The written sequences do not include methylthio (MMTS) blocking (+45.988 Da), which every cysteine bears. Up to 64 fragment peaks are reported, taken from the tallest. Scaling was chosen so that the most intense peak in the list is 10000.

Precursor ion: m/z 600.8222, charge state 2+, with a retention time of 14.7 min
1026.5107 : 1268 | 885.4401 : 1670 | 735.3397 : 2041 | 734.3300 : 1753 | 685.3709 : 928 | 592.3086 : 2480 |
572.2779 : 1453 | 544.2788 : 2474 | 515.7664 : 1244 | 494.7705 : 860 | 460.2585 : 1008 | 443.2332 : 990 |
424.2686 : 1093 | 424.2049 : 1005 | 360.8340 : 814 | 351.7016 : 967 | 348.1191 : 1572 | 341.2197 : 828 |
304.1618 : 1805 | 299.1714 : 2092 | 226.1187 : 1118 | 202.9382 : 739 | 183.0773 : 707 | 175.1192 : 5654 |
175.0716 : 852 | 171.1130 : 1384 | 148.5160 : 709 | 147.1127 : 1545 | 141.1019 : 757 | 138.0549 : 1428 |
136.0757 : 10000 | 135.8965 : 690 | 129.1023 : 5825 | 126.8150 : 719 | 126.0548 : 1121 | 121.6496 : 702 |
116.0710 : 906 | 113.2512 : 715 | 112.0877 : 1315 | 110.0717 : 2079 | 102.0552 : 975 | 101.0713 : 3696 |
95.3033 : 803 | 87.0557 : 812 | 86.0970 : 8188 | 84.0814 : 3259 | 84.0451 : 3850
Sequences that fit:
- LGQAEIERER - confident, 99%
Modifications: none; Elemental formula: C49H85N17O18; Theoretical neutral mass: 1199.6258 Da; Precursor mass error: +3.3 ppm; Cleavages seen: 7 of 9; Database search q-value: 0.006; Protein: Mitochondrial-processing peptidase subunit beta (LOC103512280, A0A1S3D669); Protein's organism: Diaphorina citri; Measured neutral mass: 1199.630 Da
Labelled peaks:
Imm-E-H2O 84.05
Imm-L/I 86.10
Imm-Q 101.07
Imm-E 102.06
Imm-R-NH3 112.09
b2 171.11
y1 175.12
b3 299.17
y2 304.16
y5 2+ 351.70
y3-NH3 443.23
y3 460.26
y8 2+ 515.77
y9 2+ 544.28
y4-NH3 572.28
precursor-NH3 2+ 592.31
y7-NH3 885.44

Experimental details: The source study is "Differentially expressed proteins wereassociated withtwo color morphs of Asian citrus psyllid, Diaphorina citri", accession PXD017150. Sampled organism(s): Diaphorina citri. The sample was digested using trypsin. Mass spectrometer used: Q Exactive.